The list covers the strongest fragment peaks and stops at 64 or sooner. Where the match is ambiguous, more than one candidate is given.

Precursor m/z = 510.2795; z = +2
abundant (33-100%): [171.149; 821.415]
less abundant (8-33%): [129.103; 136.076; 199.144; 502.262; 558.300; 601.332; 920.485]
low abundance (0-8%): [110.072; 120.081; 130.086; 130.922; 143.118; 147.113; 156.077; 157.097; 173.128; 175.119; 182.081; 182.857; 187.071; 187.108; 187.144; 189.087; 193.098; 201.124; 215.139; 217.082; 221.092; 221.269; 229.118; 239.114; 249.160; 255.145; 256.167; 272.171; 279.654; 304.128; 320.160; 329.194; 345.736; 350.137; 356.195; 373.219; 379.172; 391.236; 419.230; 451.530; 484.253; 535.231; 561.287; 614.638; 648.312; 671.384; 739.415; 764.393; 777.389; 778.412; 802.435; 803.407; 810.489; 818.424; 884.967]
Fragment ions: 129.103 (int VG-28); 136.076 (immonium Y); 157.097 (int VG); 171.149 (a_2); 175.119 (y_1); 193.098 (int GY-28); 199.144 (b_2); 201.124 (int VE-28); 221.092 (int GY); 229.118 (int VE); 255.145 (y_2-17); 256.167 (b_3); 272.171 (y_2); 320.160 (int VGY); 356.195 (y_3-17); 373.219 (y_3); 391.236 (a_4); 419.230 (b_4); 484.253 (y_4-18); 502.262 (y_4); 601.332 (y_5); 764.393 (y_6); 803.407 (y_7-18); 821.415 (y_7); 920.485 (y_8)
Leading candidate: VVGYVETPR (confidence 99%)
Modified residues: none | Molecular formula: C46H74N12O14 | Theoretical neutral mass: 1018.5447 Da | Explained intensity: 72% | Bond coverage: 8 of 8 | Organism: Saccharomyces cerevisiae | Neutral mass: 1018.544 Da | Specificity: one end was not made by the enzyme | Order taken from the database: none

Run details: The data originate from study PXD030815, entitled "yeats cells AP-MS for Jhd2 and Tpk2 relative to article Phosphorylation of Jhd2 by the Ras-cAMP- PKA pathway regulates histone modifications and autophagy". The sample was sourced from Saccharomyces cerevisiae. Sample details: material: affinity-purified protein complexes from cell lysate; medium: YPD rich medium; time: grown to OD600 1.0; extract: anti-FLAG or IgG bead affinity purification, on-bead trypsin digest. Digested with trypsin. Spectra from Q Exactive HF, fragmentation method HCD.